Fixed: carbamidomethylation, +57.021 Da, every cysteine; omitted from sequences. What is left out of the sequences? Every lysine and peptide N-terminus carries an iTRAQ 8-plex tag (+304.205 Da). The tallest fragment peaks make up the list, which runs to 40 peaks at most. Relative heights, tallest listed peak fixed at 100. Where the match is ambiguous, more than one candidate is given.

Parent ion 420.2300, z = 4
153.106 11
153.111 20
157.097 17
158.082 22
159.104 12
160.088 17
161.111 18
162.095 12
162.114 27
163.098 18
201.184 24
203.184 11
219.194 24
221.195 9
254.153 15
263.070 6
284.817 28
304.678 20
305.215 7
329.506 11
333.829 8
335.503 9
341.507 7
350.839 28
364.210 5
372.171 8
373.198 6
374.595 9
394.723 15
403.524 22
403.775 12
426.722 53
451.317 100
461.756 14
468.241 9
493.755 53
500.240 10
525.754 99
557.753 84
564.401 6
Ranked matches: no peptide assigned

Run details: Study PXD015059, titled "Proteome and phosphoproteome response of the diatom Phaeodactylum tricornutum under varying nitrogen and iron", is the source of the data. Material from Phaeodactylum tricornutum was analysed. Conditions of this sample: material: cells; fraction: fraction 1. Data were collected on LTQ Orbitrap Velos.